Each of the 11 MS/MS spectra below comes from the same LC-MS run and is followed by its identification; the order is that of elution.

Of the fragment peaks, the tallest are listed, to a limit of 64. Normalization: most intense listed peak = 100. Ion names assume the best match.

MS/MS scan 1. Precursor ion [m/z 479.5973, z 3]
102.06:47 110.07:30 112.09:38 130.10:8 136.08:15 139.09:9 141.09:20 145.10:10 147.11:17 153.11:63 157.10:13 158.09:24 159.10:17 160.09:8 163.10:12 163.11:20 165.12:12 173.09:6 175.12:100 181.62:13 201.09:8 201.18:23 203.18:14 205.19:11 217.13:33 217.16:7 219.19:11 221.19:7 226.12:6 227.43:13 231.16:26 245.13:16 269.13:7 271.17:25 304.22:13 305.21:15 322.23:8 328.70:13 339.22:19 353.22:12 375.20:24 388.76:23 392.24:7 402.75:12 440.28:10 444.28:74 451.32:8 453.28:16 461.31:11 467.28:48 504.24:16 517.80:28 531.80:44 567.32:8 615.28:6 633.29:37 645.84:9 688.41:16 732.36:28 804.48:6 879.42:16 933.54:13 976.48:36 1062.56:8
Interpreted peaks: 175.12 y1, 467.28 b5^2+, 102.06 imm E, 531.80 b6^2+, 112.09 imm R-17, 633.29 y5, 976.48 y8, 732.36 y6, 231.16 b1^2+, 271.17 b2-17^2+, 158.09 y1-17, 375.20 y3, 688.41 b3-17, 879.42 y7, 504.24 y4, 305.21 tag ion, 933.54 b5, 402.75 b4^2+, 353.22 b3^2+, 461.31 b1, 567.32 b7^2+, 615.28 y5-18
Best candidate: [+304.2054]-RPFVEEAER, firm
Mods: an iTRAQ 8-plex tag on the N-terminus | Precursor error: -1.8 ppm

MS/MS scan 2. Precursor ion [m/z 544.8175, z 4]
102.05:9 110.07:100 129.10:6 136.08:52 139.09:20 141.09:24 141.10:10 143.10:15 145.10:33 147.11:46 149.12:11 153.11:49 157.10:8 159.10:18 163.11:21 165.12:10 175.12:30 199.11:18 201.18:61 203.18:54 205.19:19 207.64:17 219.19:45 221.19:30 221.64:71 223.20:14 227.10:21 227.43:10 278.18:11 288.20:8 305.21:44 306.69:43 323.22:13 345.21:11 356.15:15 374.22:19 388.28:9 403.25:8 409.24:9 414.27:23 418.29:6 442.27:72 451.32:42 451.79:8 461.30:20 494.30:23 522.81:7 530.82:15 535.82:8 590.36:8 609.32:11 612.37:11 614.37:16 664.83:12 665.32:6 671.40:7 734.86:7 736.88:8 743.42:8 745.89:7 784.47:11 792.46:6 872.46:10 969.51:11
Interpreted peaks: 110.07 imm H, 442.27 b1, 221.64 b1^2+, 136.08 imm Y, 305.21 tag ion, 306.69 b3^2+, 451.32 y1, 414.27 a1, 614.37 y2, 612.37 b3, 278.18 b2^2+, 969.51 y5, 872.46 y4, 102.05 imm E, 743.42 y3, 403.25 b5^3+
Best candidate: [+304.2054]-HLGYK[+304.2054]PEEYK[+304.2054], firm
Mods: an iTRAQ 8-plex tag on the N-terminus, an iTRAQ 8-plex tag on K5 and an iTRAQ 8-plex tag on K10 | Precursor error: -2.2 ppm

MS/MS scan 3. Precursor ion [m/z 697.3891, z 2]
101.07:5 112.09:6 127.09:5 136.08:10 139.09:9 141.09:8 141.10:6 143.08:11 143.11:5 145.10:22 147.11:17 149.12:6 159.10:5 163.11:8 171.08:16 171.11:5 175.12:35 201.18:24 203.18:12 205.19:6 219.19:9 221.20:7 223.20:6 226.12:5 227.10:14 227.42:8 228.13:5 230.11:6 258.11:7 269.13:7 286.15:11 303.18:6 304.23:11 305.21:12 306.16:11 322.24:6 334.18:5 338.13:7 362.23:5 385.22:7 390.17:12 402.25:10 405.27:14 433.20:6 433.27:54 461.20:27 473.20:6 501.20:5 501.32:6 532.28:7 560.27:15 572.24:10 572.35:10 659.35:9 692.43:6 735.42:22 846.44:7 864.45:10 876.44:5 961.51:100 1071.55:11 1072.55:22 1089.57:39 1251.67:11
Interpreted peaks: 961.51 y8, 433.27 b1, 175.12 y1, 461.20 int(PEYA), 735.42 y6, 405.27 a1, 390.17 int(PEY), 286.15 y2-17, 402.25 y3, 572.35 y5, 864.45 y7, 136.08 imm Y, 385.22 y3-17, 846.44 y7-18, 112.09 imm R-17, 501.32 y4, 303.18 y2, 101.07 imm Q, 876.44 b5-17, 334.18 int(YAV)
Best candidate: [+304.2054]-QPEYAVVQR, firm
Mods: an iTRAQ 8-plex tag on the N-terminus | Precursor error: -2.3 ppm

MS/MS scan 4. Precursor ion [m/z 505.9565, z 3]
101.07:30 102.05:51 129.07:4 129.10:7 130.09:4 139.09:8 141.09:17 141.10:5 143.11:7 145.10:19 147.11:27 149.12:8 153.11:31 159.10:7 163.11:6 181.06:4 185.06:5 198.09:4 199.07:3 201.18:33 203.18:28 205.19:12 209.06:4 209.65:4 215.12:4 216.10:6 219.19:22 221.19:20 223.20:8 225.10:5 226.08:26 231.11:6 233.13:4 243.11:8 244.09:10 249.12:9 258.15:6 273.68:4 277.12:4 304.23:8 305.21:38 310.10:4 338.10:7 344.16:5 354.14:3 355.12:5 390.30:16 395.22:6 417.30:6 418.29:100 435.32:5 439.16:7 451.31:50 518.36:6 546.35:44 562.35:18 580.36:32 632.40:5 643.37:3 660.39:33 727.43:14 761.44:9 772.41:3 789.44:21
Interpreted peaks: 418.29 b1, 102.05 imm E, 451.31 y1, 546.35 b2, 305.21 tag ion, 660.39 b3, 580.36 y2, 101.07 imm Q, 789.44 b4, 562.35 y2-18, 390.30 a1, 727.43 y3, 761.44 a4, 518.36 a2, 632.40 a3, 772.41 b4-17, 643.37 b3-17
Best candidate: [+304.2054]-IQNEFEK[+304.2054], firm
Mods: an iTRAQ 8-plex tag on the N-terminus and an iTRAQ 8-plex tag on K7 | Precursor error: -5.1 ppm

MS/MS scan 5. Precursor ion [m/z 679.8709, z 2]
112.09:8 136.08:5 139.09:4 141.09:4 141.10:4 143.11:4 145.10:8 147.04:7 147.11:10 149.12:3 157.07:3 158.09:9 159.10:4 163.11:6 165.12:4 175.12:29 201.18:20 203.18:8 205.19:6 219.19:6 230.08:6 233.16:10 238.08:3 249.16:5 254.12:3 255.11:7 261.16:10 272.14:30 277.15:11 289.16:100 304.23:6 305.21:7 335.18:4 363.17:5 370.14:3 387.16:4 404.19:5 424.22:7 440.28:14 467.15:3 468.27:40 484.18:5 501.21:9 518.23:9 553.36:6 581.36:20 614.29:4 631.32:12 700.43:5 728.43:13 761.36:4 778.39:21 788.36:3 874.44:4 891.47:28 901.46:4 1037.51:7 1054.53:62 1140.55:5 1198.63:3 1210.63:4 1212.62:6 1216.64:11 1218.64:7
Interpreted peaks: 289.16 y2, 468.27 b1, 272.14 y2-17, 175.12 y1, 891.47 y7, 778.39 y6, 581.36 b2, 440.28 a1, 728.43 b3, 631.32 y5, 261.16 int(LF), 233.16 int(LF-28), 158.09 y1-17, 501.21 y4-17, 518.23 y4, 112.09 imm R-17, 230.08 int(ND), 553.36 a2, 700.43 a3, 136.08 imm Y, 404.19 y3, 387.16 y3-17, 614.29 y5-17, 761.36 y6-17, 874.44 y7-17
Best candidate: [+304.2054]-YLFLNDNR, firm
Mods: an iTRAQ 8-plex tag on the N-terminus | Precursor error: -1.8 ppm

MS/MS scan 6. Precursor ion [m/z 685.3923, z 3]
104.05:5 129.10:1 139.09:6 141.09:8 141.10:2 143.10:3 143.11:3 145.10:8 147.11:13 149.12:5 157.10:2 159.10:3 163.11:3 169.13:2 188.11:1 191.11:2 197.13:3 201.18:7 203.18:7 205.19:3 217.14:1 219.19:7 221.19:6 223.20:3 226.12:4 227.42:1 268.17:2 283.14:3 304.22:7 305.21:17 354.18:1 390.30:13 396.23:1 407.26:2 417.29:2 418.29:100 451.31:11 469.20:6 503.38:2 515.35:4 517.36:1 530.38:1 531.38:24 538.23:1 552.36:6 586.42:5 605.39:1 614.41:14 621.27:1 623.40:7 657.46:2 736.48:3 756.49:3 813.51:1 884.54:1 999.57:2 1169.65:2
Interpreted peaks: 418.29 b1, 531.38 b2, 305.21 tag ion, 390.30 a1, 451.31 y1, 623.40 y3, 552.36 y2, 104.05 imm M, 226.12 int(PQ), 736.48 y4, 756.49 b4, 1169.65 b9-18, 503.38 a2, 999.57 b7, 884.54 b6, 813.51 b5, 605.39 y3-18
Best candidate: [+304.2054]-IIPQGADSTMLATK[+304.2054], firm
Mods: an iTRAQ 8-plex tag on the N-terminus and an iTRAQ 8-plex tag on K14 | Precursor error: -7.4 ppm

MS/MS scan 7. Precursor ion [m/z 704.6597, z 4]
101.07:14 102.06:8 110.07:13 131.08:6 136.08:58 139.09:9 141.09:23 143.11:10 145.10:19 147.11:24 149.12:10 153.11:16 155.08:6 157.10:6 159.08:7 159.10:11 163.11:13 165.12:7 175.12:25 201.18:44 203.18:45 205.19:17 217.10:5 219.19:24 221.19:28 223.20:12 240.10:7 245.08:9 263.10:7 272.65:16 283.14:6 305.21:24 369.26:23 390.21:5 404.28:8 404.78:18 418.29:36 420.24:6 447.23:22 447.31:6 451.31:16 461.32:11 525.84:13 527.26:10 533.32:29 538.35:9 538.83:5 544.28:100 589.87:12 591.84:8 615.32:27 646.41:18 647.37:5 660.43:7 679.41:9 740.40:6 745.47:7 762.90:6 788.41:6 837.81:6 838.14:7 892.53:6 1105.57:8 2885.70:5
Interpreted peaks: 369.26 b1^2+, 646.41 b6^2+, 404.78 b2^2+, 451.31 y1, 101.07 imm Q, 525.84 b4^2+, 589.87 b5^2+, 461.32 b3^2+, 679.41 y3, 102.06 imm E, 762.90 y11^2+, 892.53 y5, 538.83 y7^2+
Best candidate: [+304.2054]-K[+304.2054]ALEQLDGFELAGRPMK[+304.2054], good
Mods: an iTRAQ 8-plex tag on the N-terminus, an iTRAQ 8-plex tag on K1 and an iTRAQ 8-plex tag on K17 | Precursor error: -3.4 ppm

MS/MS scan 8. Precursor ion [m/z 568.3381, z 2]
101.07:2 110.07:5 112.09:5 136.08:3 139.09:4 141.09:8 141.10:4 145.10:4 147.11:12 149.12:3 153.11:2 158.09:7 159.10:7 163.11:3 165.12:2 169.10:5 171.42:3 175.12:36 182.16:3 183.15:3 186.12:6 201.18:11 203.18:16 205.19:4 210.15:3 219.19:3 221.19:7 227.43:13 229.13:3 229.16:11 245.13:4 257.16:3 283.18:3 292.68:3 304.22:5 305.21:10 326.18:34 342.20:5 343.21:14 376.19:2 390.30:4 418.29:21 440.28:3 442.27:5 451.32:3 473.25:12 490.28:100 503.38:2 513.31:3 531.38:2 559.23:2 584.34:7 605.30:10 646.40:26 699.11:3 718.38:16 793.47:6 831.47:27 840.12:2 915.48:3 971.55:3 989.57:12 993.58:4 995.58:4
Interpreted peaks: 490.28 y4, 175.12 y1, 326.18 y3-17, 646.40 b3, 418.29 b1, 718.38 y6, 343.21 y3, 473.25 y4-17, 305.21 tag ion, 605.30 y5, 158.09 y1-17, 793.47 b4, 169.10 int(PA), 112.09 imm R-17, 390.30 a1, 245.13 int(FP), 229.13 y2-17, 531.38 b2, 376.19 int(LDF), 503.38 a2
Best candidate: [+304.2054]-ILDFPAR, good
Mods: an iTRAQ 8-plex tag on the N-terminus | Precursor error: -7.7 ppm | Protein: Abhydrolase domain containing 11 (ABHD11, A0A452FPV9)

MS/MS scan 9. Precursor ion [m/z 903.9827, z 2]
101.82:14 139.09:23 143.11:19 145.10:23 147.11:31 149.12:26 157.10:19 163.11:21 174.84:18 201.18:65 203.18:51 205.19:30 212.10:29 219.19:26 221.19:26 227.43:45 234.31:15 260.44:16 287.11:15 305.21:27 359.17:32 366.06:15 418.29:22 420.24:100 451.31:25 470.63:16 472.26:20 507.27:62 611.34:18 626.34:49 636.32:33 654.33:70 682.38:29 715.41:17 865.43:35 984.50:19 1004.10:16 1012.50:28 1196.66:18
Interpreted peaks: 420.24 b1, 654.33 b3, 507.27 b2, 626.34 a3, 865.43 b5, 636.32 b3-18, 682.38 y3, 1012.50 b6, 305.21 tag ion, 451.31 y1, 984.50 a6, 611.34 y2
Best candidate: [+304.2054]-DSFPNFLAC[+57.0215]K[+304.2054], firm
Mods: an iTRAQ 8-plex tag on the N-terminus, carbamidomethylation on C9 and an iTRAQ 8-plex tag on K10 | Precursor error: -4.8 ppm

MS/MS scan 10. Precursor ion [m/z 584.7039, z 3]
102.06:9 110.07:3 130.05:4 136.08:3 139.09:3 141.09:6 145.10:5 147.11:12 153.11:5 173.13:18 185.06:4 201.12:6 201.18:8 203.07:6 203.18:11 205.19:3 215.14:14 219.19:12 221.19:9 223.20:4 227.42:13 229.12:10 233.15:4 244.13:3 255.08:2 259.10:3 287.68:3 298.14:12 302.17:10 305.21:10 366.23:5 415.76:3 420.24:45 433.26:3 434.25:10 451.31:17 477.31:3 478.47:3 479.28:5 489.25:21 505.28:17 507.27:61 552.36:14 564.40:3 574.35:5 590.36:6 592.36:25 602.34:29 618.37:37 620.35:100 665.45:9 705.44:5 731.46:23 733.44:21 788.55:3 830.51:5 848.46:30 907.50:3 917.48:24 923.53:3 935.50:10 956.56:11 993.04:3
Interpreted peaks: 618.37 b3, 731.46 b4, 505.28 b2, 451.31 y1, 552.36 y2, 956.56 b7-18, 305.21 tag ion, 434.25 b1, 665.45 y3, 102.06 imm E
Best candidate: [+304.2054]-EAIIVGSIITK[+304.2054], firm
Mods: an iTRAQ 8-plex tag on the N-terminus and an iTRAQ 8-plex tag on K11 | Precursor error: -6.8 ppm | Protein: Bystin like (BYSL, A0A452F0Z5)

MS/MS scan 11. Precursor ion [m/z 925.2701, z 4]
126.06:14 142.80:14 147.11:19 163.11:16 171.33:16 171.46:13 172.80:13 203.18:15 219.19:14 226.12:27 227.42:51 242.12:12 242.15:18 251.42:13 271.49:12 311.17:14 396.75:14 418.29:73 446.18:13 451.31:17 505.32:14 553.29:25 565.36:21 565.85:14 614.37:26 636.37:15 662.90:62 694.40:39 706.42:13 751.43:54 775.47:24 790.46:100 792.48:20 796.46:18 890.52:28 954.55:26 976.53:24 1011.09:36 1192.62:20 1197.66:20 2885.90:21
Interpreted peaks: 790.46 y15^2+, 418.29 b1, 662.90 y12^2+, 751.43 b4, 694.40 b3, 1011.09 y19^2+, 890.52 y17^2+, 226.12 int(PQ), 614.37 y11^2+, 954.55 y18^2+, 775.47 y7-17, 976.53 b6, 565.36 b2, 1192.62 b8, 792.48 y7, 242.15 int(LQ), 565.85 y10^2+, 396.75 y7^2+, 706.42 y13^2+
Best candidate: [+304.2054]-IFEGPQESLTGTLLQSIPASPPPQIPPGLRPR, good
Mods: an iTRAQ 8-plex tag on the N-terminus | Precursor error: +0.1 ppm | Protein: DNA-directed RNA polymerase I subunit RPA34 (POLR1G, A0A452FLI4)

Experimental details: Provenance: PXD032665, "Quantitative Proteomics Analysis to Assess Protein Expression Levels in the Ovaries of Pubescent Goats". organism=Capra hircus. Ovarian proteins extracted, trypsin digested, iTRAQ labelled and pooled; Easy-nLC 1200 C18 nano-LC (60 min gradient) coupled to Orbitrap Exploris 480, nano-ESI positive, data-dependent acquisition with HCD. The enzyme used for digestion was trypsin.